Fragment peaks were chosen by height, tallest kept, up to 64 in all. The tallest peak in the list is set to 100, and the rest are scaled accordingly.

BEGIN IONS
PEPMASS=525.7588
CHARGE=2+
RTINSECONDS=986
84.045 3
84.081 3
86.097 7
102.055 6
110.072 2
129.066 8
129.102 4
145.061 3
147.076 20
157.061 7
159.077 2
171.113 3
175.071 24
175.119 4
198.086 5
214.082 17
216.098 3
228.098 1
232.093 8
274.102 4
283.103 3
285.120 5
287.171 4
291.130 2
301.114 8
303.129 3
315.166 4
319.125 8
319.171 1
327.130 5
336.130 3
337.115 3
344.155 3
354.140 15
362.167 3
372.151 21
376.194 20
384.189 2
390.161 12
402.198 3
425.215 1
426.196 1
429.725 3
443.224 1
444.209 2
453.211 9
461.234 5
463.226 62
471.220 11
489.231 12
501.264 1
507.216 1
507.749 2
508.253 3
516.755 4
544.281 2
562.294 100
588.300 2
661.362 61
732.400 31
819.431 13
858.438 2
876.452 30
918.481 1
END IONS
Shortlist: {"SSGSAVVSGGSR": 0.99}
Precursor mass error: -6.8 ppm
Intensity explained: 83%
Bonds covered: 9 of 11
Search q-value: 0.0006
Organism: Homo sapiens
Neutral mass: 1049.503 Da
Cleavage: one end was not made by the enzyme
Stretches of unproven order: G10-S11
What each peak is:
175.12,y1
319.17,y3
376.19,y4
463.23,y5
562.29,y6
661.36,y7
732.40,y8
819.43,y9
876.45,y10
175.07,b2
232.09,b3
319.13,b4
390.16,b5
489.23,b6
588.30,b7
544.28,y6-H2O
858.44,y10-H2O
429.73,y10-H2O++
157.06,b2-H2O
214.08,b3-H2O
301.11,b4-H2O
372.15,b5-H2O
471.22,b6-H2O
147.08,a2
291.13,a4
362.17,a5
461.23,a6
516.76,p-H2O++
145.06,internal SG
159.08,internal SA
171.11,internal AV
198.09,internal GSA-H2O
216.10,internal GSA
303.13,internal SGSA
315.17,internal GSAV

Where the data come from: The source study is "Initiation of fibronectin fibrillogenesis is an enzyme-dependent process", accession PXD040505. In terms of species, the sample is from Homo sapiens. Proteins were proteolysed with trypsin. MS2 fragmentation method: HCD.